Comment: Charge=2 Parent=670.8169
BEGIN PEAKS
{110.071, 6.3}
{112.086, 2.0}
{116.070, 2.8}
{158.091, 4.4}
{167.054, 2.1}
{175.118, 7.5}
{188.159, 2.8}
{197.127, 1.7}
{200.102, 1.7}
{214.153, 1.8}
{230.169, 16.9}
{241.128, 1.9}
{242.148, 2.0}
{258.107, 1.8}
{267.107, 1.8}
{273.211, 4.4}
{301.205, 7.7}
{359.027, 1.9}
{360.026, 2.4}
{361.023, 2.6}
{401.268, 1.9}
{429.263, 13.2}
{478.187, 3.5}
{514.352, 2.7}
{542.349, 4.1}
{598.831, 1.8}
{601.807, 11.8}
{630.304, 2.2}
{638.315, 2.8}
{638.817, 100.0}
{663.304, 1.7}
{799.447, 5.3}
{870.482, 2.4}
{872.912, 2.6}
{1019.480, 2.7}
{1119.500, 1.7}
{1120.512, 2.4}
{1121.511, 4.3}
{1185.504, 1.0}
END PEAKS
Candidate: [+229.1629]-AQLQEAC[+45.9877]M[+15.9949]R (99%)
Chemical formula: C50[13C]4H94N15[15N]O17S3; Calculated monoisotopic mass: 1339.6250 Da; Share of listed intensity explained: 73%; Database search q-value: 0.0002; Protein match: Tripartite motif-containing protein 72 (Trim72, A0JPQ4); Position in protein: 138-146
Interpreted peaks:
175.12 → y1 +R
301.21 → b1 +[+229.1629]-A
429.26 → b2 +Q
542.35 → b3 +L
799.45 → b5 +QE
870.48 → b6 +A
1019.48 → b7 +C[+45.9877]
158.09 → y1-17
478.19 → y4-64
273.21 → a1
401.27 → a2
514.35 → a3
638.82 → parent-64^2
112.09 → imm(R-17)
230.17 → whole tag

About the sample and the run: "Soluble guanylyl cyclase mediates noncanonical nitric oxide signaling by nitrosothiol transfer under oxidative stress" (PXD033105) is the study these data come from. Species in the dataset: Mus musculus and Rattus norvegicus. The sample was digested using trypsin. Data acquired on Q Exactive HF.